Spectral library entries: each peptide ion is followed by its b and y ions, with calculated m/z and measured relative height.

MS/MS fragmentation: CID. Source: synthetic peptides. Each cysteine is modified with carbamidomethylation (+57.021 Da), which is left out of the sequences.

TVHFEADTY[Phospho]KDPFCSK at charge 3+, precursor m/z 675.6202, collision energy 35
319.652	7	y5^2+
338.182	14	b3
394.175	7	y3
441.213	7	y7^2+
485.251	3	b4
541.244	3	y4
562.728	7	y8^2+
572.721	7	b9^2+
613.252	45	y9^2+
614.293	14	b5
636.768	10	b10^2+
638.297	100	y5
685.330	10	b6
694.282	41	b11^2+
706.284	10	y11^2+
753.324	17	y6
770.805	14	y12^2+
800.357	21	b7
816.343	7	b13^2+
844.339	76	y13^2+
881.419	7	y7
896.358	3	b14^2+
912.869	97	y14^2+
939.874	3	b15^2+
1144.435	3	b9

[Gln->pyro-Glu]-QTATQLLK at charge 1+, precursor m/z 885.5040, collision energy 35
373.281	5	y3
385.172	20	b4
501.340	2	y4
513.230	37	b5
602.387	4	y5
626.314	100	b6
673.424	2	y6
739.398	6	b7

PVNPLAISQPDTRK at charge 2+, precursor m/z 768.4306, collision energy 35
303.214	2	y2
311.171	33	b3
404.262	44	y3
408.224	6	b4
508.280	3	y9^2+
519.289	3	y4
521.308	9	b5
564.822	5	y10^2+
592.345	28	b6
613.349	31	y11^2+
616.341	61	y5
670.370	100	y12^2+
695.378	10	b13^2+
705.429	30	b7
719.904	8	y13^2+
744.400	18	y6
792.461	8	b8
831.432	84	y7
920.520	19	b9
944.516	60	y8
1015.553	40	y9
1017.573	2	b10
1128.637	6	y10
1132.600	17	b11
1225.690	71	y11
1339.733	7	y12
1389.749	2	b13

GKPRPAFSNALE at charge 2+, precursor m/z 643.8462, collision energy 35
261.145	3	y2
421.238	3	b8^2+
439.278	4	b4
478.259	3	b9^2+
513.778	30	b10^2+
533.257	2	y5
551.288	8	y10^2+
570.320	100	b11^2+
607.367	2	b6
615.336	2	y11^2+
754.436	5	b7
841.468	5	b8
848.415	5	y8
955.511	6	b9
1026.548	8	b10
1101.569	12	y10
1139.632	1	b11

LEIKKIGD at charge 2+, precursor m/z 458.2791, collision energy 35
191.066	6	y2
216.626	4	y4^2+
242.660	5	b4^2+
243.134	56	b2
304.150	3	y3
337.216	68	y6^2+
356.218	4	b3
363.250	3	b6^2+
391.760	6	b7^2+
401.737	16	y7^2+
432.245	24	y4
484.313	2	b4
560.340	42	y5
612.408	4	b5
673.424	100	y6
725.492	8	b6
802.467	6	y7

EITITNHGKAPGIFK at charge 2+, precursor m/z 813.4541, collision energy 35
294.181	19	y2
407.265	4	y3
457.266	11	b4
464.287	7	y4
534.801	7	y10^2+
561.340	81	y5
585.325	19	y11^2+
610.325	4	b12^2+
632.377	48	y6
641.867	22	y12^2+
666.867	19	b13^2+
672.356	4	b6
692.391	44	y13^2+
740.401	37	b14^2+
748.933	100	y14^2+
760.472	15	y7
817.493	4	y8
866.437	11	b8
954.552	33	y9
994.532	30	b9
1065.569	26	b10
1068.595	22	y10
1169.643	41	y11
1332.727	30	b13
1383.774	4	y13
1479.795	4	b14

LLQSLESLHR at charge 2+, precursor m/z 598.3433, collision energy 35
227.175	14	b2
312.178	29	y2
355.234	14	b3
425.262	29	y3
442.266	21	b4
485.259	57	y8^2+
512.294	57	y4
541.801	50	y9^2+
555.350	21	b5
641.337	93	y5
754.421	36	y6
841.453	100	y7
969.511	50	y8
1021.568	21	b9

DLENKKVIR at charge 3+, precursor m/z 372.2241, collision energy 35
175.119	5	y1
194.139	2	y3^2+
229.118	10	b2
258.187	3	y4^2+
288.203	11	y2
322.234	6	y5^2+
358.161	2	b3
379.256	11	y6^2+
387.271	16	y3
414.235	2	b7^2+
443.777	100	y7^2+
470.777	1	b8^2+
500.319	13	y8^2+
515.366	5	y4

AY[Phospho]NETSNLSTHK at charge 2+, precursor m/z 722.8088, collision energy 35
284.172	7	y2
315.074	23	b2
385.219	14	y3
429.117	30	b3
472.251	65	y4
508.754	3	y9^2+
558.160	44	b4
565.775	28	y10^2+
585.336	41	y5
649.756	12	b11^2+
659.207	17	b5
687.290	27	y11^2+
699.378	42	y6
746.239	4	b6
786.410	69	y7
860.282	14	b7
887.458	100	y8
973.366	38	b8
1016.501	30	y9
1060.398	5	b9
1130.544	30	y10
1161.446	4	b10
1298.505	21	b11